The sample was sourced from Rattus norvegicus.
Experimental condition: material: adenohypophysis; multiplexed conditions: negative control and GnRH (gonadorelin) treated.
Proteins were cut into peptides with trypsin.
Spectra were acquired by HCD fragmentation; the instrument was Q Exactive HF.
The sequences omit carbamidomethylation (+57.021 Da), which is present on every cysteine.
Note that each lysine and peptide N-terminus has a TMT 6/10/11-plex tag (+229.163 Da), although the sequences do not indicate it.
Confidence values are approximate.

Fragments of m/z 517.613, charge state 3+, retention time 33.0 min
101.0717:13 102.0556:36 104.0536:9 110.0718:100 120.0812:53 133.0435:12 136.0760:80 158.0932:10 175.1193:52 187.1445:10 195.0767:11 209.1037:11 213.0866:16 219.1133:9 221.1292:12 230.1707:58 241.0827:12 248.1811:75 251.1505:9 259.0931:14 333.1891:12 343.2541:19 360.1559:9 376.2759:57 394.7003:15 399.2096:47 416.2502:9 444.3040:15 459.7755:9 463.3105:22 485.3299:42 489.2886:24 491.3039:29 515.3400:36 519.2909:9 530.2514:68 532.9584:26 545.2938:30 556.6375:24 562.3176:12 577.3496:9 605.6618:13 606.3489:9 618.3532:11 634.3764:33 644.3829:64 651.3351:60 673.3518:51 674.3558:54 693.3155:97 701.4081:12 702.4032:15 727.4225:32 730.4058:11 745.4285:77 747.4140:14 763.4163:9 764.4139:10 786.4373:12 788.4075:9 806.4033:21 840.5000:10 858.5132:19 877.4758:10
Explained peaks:
m/z 102.0556: Imm-E
m/z 104.0536: Imm-M
m/z 110.0718: Imm-H
m/z 136.0760: Imm-Y
m/z 158.0932: y1-NH3
m/z 175.1193: y1
m/z 230.1707: intact tag
m/z 343.2541: b1
m/z 394.7003: y6-H2O^2
m/z 399.2096: y3
m/z 444.3040: b2
m/z 515.3400: b3
m/z 530.2514: y4
m/z 644.3829: b4
m/z 693.3155: y5
m/z 727.4225: b5-H2O
m/z 745.4285: b5
m/z 806.4033: y6
m/z 840.5000: b6-H2O
m/z 858.5132: b6
Sequence: ITAETLYMSHR (near certain, 99%)
Calculated mass: 1549.8126 Da
Intensity explained: 49%
Bond coverage: 9 of 10
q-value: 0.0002
From protein: Extended synaptotagmin-1 (Esyt1, Q9Z1X1)
Protein's organism: Rattus norvegicus
Neutral mass: 1549.817 Da
Likely interfering peptide: WEQIEGNSK (3+), giving y1 376.2759, y2 463.3105, b2 545.2938, y3 577.3496, y4 634.3764, b3 673.3518, y5 763.4163, b4 786.4373